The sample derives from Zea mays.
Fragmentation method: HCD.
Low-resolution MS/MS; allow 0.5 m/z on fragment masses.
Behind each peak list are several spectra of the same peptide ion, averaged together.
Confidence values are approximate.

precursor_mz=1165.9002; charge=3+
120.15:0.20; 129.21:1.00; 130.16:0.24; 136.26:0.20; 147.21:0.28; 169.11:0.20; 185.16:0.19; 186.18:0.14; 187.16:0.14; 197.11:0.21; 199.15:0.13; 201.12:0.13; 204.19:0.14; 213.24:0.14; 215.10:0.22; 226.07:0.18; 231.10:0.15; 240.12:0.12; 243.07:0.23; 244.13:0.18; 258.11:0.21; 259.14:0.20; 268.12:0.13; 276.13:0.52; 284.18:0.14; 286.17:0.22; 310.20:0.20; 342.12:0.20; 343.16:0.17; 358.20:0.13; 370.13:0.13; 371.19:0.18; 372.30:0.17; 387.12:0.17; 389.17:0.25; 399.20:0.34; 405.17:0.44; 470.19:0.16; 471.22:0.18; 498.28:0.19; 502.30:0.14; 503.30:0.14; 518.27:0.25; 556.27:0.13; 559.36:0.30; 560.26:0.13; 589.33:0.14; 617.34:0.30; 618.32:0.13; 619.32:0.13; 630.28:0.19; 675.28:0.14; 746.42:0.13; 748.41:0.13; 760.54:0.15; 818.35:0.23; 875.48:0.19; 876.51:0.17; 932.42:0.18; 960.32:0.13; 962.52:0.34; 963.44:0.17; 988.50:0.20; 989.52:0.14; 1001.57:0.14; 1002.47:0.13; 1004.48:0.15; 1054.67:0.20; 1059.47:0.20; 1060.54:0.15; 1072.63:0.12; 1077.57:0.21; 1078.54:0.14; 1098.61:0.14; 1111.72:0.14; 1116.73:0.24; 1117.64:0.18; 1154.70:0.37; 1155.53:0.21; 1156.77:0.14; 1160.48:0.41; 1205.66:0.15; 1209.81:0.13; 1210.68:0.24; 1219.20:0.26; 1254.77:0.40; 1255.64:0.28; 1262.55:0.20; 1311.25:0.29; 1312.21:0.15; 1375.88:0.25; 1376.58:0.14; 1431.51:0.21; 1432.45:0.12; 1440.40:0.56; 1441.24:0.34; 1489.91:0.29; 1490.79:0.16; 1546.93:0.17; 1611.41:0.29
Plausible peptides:
* FKELVEEIAESLTENEDKEGQDGSSTAGLLEK (confidence 99%)
Mods: none
Intensity explained: 45%
Bonds covered: 19 of 31
Residues whose order the peaks leave open: F1-E3, S11-L12, T13-D17, K18-E19, G23-T26, L30-E31
Peak identities: 129.21 (y1-H2O), 147.21 (y1), 258.11 (b2-H2O or y2-H2O), 276.13 (y2 or b2), 371.19 (y3-H2O), 389.17 (y3), 405.17 (b3), 502.30 (y4), 518.27 (b4), 559.36 (y5), 560.26 (y5+i), 617.34 (b5), 618.32 (b5+i), 630.28 (y6), 746.42 (b6), 760.54 (y15^2), 818.35 (y8 or y16^2), 875.48 (b7), 962.52 (y10), 963.44 (y10+i), 988.50 (b8), 989.52 (b8+i), 1054.67 (y20^2), 1059.47 (b9 or y11-H2O), 1077.57 (y11), 1078.54 (y11+i), 1154.70 (y22^2), 1205.66 (y12), 1219.20 (y23^2), 1254.77 (y24^2), 1262.55 (y13), 1311.25 (y25^2), 1375.88 (y26^2), 1440.40 (y27^2), 1489.91 (y28^2)